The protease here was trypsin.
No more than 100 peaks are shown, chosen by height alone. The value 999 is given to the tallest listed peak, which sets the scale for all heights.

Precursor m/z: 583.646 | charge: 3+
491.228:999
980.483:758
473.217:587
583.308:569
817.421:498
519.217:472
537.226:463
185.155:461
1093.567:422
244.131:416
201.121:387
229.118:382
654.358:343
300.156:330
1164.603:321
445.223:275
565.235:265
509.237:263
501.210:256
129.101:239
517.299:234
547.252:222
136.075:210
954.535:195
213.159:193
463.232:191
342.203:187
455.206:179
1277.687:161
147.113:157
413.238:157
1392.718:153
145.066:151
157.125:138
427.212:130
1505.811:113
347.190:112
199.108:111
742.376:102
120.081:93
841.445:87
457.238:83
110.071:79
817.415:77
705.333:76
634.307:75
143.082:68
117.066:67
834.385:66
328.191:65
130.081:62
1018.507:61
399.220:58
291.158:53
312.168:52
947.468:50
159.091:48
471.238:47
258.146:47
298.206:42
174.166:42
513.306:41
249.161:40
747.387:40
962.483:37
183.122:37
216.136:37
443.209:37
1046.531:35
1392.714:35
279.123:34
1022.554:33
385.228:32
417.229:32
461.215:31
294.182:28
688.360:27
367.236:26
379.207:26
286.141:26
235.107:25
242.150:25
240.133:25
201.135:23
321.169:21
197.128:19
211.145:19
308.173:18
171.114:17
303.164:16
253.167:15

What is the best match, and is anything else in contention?
SGVLDLALYYHGLAEK - firm, 99%

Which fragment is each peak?
980.483 y8, 817.421 y7, 1093.567 y9, 244.131 b3, 654.358 y6, 300.156 internal DLA, 1164.603 y10, 129.101 y1-H2O, 517.299 y5, 136.075 immonium Y, 342.203 internal LDL, 1277.687 y11, 147.113 y1, 413.238 internal LDLA, 1392.718 y12, 1505.811 y13, 347.190 y3, 110.071 immonium H, 117.066 a2, 471.238 internal YHGL, 258.146 y2-H2O, 962.483 y8-H2O, 216.136 a3, 379.207 internal HGLA, 242.150 internal GLA, 308.173 internal HGL

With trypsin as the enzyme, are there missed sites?
Missed sites: 0.